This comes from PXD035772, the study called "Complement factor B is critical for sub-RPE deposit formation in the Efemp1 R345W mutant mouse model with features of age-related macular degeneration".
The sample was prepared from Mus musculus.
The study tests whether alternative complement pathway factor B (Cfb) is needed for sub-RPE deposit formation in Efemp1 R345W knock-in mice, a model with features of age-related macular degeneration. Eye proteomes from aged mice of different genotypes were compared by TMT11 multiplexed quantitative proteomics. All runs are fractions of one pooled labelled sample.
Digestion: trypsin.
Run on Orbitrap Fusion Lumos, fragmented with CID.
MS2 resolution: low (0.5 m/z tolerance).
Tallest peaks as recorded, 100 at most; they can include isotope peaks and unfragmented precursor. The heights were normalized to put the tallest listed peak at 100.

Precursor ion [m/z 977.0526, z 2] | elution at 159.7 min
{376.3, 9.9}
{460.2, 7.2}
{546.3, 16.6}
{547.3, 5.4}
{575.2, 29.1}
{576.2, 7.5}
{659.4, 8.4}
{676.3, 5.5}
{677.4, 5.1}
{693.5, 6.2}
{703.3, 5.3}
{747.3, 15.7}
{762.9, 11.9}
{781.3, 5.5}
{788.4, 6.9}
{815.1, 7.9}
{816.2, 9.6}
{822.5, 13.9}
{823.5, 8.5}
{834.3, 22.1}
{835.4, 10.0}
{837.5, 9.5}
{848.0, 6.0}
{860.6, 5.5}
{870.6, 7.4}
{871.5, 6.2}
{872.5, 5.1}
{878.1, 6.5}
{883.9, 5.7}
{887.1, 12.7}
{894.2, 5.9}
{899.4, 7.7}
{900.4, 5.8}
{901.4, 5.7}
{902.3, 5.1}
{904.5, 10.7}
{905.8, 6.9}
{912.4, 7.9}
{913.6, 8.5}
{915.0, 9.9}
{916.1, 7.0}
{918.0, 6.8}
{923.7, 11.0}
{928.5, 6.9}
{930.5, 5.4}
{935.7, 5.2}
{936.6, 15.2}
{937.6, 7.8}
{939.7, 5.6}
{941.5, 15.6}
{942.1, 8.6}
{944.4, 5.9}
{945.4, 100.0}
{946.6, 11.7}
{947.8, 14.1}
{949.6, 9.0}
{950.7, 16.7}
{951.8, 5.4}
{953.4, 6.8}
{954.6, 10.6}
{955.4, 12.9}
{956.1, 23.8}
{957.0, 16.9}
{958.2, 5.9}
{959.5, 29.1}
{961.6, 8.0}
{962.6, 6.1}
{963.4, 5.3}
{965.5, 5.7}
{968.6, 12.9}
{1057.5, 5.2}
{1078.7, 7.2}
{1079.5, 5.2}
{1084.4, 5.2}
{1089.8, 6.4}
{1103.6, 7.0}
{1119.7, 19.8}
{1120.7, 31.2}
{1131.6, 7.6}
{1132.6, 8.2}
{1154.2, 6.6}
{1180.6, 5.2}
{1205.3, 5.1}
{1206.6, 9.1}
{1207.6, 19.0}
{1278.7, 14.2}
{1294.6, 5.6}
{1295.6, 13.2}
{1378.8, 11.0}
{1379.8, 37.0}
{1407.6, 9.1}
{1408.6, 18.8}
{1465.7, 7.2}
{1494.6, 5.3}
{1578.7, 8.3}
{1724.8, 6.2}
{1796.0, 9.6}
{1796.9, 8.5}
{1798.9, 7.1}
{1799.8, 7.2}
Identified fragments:
376.3: y1
460.2: b2
546.3: y3
575.2: b3
576.2: b3 13C
659.4: y4
676.3: b4
747.3: b5
816.2: b6-H2O
822.5: y5
823.5: y5 13C
834.3: b6
835.4: b6 13C
935.7: y6
1103.6: a9
1119.7: y8
1131.6: b9
1206.6: y9
1294.6: b10
1378.8: y11
1407.6: b11
First choice: (tmt)-TEDTASPSIYIGLK(tmt)
Est. probability: 99%
Modified residues: a TMT 6/10/11-plex tag on the N-terminus and a TMT 6/10/11-plex tag on K14
Precursor mass error: +1.8 ppm
Share of listed intensity explained: 22%
Cleavages seen: 10 of 13
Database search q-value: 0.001
From protein: Tripartite motif-containing protein 16 (Trim16, Q99PP9)
Residues: 283-296
Organism: Mus musculus
Precursor neutral mass: 1952.091 Da
Order not shown by the fragments: T1-E2, P7-S8, G12-L13